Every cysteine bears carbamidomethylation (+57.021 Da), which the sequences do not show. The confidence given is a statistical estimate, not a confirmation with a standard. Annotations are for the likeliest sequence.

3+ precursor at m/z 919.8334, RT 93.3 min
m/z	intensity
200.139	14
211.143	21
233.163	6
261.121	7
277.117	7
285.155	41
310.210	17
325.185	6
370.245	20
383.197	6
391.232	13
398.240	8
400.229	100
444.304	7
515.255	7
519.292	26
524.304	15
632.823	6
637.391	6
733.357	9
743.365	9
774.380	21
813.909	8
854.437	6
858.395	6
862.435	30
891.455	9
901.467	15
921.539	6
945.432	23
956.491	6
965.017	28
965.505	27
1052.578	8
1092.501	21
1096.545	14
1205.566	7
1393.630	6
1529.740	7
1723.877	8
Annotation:
- 211.143: IP internal
- 285.155: b3
- 310.210: PLV internal
- 325.185: NIP internal
- 370.245: a4
- 383.197: y3-NH3
- 391.232: PPPV internal
- 398.240: b4
- 400.229: y3
- 515.255: y4
- 519.292: PPPVQ internal
- 524.304: PLVVD internal
- 637.391: PLVVDL internal
- 743.365: y6
- 813.909: y14 2+
- 858.395: y7
- 862.435: y15 2+
- 921.539: b9
- 945.432: y8
- 1092.501: y9
- 1205.566: y10
- 1529.740: y13
- 1723.877: y15
Ranked matches:
- VANIPLVVDLPPPVQLFSDDIDPQR	0.99
Modifications: none; Elemental formula: C126H201N31O38; Monoisotopic mass: 2756.4749 Da; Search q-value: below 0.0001; Measured neutral mass: 2756.478 Da; Stretches of unproven order: V1-N3, P5-D9, P13-Q15, D20-I21, P23-R25

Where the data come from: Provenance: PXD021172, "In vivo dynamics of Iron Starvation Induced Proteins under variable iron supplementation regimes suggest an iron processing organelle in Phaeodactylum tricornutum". The sample under study is from Phaeodactylum tricornutum. Sample details: material: cells. Proteins were proteolysed with trypsin. Acquisition was done on Q Exactive Plus.